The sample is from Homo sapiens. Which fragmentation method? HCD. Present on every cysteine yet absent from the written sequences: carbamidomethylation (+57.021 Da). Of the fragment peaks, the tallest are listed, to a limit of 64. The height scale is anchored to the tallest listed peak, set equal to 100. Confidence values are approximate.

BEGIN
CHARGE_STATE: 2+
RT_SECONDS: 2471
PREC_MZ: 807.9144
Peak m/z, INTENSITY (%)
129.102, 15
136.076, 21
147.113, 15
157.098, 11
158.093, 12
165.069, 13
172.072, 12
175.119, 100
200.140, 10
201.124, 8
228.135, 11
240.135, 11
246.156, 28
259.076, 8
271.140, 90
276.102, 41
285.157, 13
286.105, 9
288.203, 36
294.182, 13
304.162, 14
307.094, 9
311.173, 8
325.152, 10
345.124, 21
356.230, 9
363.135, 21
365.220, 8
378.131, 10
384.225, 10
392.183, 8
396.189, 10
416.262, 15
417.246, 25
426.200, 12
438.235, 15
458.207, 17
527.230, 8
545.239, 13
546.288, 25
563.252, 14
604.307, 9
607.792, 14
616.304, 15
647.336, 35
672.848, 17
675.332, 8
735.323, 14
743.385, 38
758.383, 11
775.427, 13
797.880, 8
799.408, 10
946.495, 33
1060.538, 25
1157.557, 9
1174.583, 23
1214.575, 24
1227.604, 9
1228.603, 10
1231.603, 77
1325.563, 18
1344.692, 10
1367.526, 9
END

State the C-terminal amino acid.
It is arginine (R).

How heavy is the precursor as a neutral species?
Applying (m/z − 1.00728) × 2 yields 1613.814 Da.

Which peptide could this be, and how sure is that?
{"VGNLGNNGNKTELER": "99%"}

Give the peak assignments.
129.102 a_2
157.098 b_2
158.093 y_1-17
172.072 int GN
175.119 y_1
200.140 int NL-28
228.135 int NL
271.140 b_3
285.157 int GNL
304.162 y_2
356.230 a_4
384.225 b_4
417.246 y_3
546.288 y_4
607.792 y_11-17^2+
616.304 y_11^2+
647.336 y_5
672.848 y_12^2+
758.383 y_14^2+
775.427 y_6
799.408 precursor-17^2+
946.495 y_8
1060.538 y_9
1157.557 y_10-17
1174.583 y_10
1214.575 y_11-17
1231.603 y_11
1344.692 y_12

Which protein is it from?
Serine/arginine-rich splicing factor 3 (SRSF3, P84103), residues 14 to 28.

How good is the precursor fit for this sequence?
The calculated m/z comes out at 807.9133, for an error of +1.3 ppm.

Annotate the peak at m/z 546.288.
The ion at m/z 546.288 is y_4, corresponding to the last 4 residues (ELER), charge 1+.

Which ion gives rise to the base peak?
The signal at m/z 175.119 is annotated y_1: the last residue (R), charge 1+.